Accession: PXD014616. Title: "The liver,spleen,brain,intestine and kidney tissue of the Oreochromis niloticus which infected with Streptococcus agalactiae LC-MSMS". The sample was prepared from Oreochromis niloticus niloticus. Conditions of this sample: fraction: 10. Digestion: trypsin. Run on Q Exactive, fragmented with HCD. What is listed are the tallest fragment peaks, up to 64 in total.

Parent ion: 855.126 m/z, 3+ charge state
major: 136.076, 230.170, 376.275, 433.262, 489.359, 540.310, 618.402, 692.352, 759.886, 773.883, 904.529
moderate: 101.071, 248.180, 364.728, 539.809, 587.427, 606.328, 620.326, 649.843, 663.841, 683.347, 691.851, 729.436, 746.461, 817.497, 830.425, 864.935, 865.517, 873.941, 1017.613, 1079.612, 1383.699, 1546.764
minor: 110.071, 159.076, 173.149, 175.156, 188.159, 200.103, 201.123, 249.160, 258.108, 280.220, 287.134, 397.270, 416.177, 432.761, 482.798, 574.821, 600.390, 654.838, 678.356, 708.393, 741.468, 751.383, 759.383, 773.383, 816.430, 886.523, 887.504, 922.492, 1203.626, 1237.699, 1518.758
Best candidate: [+229.1629]-K[+229.1629]YDVDC[+57.0215]SGYISAQELK[+229.1629] [0.99]
PTMs: a TMT 6/10/11-plex tag on the N-terminus, a TMT 6/10/11-plex tag on K1, carbamidomethylation on C6 and a TMT 6/10/11-plex tag on K16; Elemental formula: C105[13C]12H186N23[15N]3O35S; Theoretical neutral mass: 2562.3608 Da; Cleavages seen: 14 of 15; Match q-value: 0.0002; Protein match: Secretagogin (SCGN, A0A669DR88); Location: 112-127; Taxon: Oreochromis niloticus; Measured neutral mass: 2562.356 Da
Peak labels:
y1 376.275
y2 489.359
y3 618.402
y4 746.461
y5 817.497
y6 904.529
y7 1017.613
y9 1237.699
b1 587.427
b3 865.517
b3(2+) 433.262
b4(2+) 482.798
b5 1079.612
b5(2+) 540.310
b6(2+) 620.326
b7(2+) 663.841
b8 1383.699
b8(2+) 692.352
b9 1546.764
b9(2+) 773.883
b10(2+) 830.425
b11(2+) 873.941
y3-H2O 600.390
y4-NH3 729.436
y4-H2O(2+) 364.728
y6-H2O 886.523
y6-NH3 887.504
b7-H2O(2+) 654.838
b8-H2O(2+) 683.347
b11-H2O(2+) 864.935
a9 1518.758
internal-SA 159.076
internal-AQ 200.103
internal-IS 201.123
internal-QE 258.108
internal-SAQ 287.134
internal-SAQE 416.177
imm Q 101.071
imm Y 136.076
intact tag 230.170